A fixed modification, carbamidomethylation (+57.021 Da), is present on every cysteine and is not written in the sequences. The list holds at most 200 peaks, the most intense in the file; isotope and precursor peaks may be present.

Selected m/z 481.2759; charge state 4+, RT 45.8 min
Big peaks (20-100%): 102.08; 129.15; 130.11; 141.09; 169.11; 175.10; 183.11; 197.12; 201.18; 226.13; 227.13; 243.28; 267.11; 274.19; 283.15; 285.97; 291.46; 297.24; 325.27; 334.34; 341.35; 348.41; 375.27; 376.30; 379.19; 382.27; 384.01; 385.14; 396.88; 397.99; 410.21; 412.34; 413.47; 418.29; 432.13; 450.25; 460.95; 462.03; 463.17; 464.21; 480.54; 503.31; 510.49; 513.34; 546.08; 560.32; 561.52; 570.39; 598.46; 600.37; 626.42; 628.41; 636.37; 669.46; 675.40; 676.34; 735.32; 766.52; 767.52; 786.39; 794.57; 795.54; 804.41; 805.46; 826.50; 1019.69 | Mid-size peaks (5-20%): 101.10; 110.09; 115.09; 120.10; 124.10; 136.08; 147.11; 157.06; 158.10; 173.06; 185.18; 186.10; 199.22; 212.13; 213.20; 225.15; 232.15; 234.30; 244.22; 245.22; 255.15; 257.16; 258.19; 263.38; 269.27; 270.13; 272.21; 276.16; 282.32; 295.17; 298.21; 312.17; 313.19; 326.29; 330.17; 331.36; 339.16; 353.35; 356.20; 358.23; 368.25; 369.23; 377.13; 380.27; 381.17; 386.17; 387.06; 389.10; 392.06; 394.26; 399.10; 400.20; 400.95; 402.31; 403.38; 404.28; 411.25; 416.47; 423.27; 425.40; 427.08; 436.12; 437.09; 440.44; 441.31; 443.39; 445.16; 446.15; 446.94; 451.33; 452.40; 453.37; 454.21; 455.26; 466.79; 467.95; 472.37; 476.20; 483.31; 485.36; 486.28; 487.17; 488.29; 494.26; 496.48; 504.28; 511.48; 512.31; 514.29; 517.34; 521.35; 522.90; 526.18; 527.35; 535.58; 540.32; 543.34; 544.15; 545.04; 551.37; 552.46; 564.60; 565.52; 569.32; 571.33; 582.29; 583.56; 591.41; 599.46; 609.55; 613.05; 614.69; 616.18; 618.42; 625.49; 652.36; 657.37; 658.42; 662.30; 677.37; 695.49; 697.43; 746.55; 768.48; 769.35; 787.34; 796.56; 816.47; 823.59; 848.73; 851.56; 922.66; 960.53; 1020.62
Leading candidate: KRVTIPVPAGVEDGQTVR
ID confidence: secure, 99%
Mods: none | Theoretical neutral mass: 1921.0745 Da | Error: -0.0 ppm | Matched intensity: 19% | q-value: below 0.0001
Marked peaks: [(560.32, "y5"), (794.57, "b7"), (375.27, "y3"), (675.40, "y6"), (175.10, "y1"), (510.49, "b10^2+"), (397.99, "b7^2+"), (804.41, "y7"), (598.46, "b5"), (503.31, "y4"), (676.34, "y6 iso1"), (376.30, "y3 iso1"), (274.19, "y2"), (1019.69, "b10"), (805.46, "y7 iso1"), (960.53, "y9"), (101.10, "a1"), (599.46, "b5 iso1"), (485.36, "b4"), (504.28, "y4 iso1"), (1020.62, "b10 iso1"), (695.49, "b6")]

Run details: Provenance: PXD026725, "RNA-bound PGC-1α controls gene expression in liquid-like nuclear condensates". Organism: Mus musculus. For digestion, trypsin was used. Fragments were measured at unit resolution, so match them within 0.5 m/z.